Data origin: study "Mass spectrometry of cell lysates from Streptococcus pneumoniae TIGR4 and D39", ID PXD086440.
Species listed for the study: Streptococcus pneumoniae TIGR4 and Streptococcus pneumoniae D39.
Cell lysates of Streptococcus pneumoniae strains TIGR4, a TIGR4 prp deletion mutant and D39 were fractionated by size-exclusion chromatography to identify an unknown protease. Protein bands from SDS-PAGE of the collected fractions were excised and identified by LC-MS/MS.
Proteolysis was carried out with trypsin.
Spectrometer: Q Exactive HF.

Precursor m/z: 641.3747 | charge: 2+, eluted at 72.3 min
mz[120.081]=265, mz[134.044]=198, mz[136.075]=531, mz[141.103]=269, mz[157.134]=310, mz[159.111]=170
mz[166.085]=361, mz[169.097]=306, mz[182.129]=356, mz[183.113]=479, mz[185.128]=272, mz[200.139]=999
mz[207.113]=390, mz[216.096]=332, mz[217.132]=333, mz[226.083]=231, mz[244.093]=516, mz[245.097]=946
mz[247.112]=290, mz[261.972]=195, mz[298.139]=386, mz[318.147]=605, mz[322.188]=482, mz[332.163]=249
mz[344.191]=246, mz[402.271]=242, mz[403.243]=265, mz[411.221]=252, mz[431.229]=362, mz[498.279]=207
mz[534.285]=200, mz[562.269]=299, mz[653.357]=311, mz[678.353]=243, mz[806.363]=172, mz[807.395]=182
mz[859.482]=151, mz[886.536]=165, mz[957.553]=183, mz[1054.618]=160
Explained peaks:
* 402.271 = y4
* 886.536 = y8
* 957.553 = y9 +A
* 1054.618 = y10 +P
* 200.139 = a2
Best hit: QVPAEILEIAAK
Confidence: 90%
Mods: none | Formula: C58H100N14O18 | Theoretical neutral mass: 1280.7340 Da | Precursor error: +0.7 ppm | Bonds covered: 4 of 11 | From protein: NADPH-dependent FMN reductase (SPD_1301, A0A0H2ZP54) | Location: 52-63 | Organism: Streptococcus pneumoniae | Neutral mass: 1280.735 Da | Stretches of unproven order: Q1-V2, E5-E8, I9-K12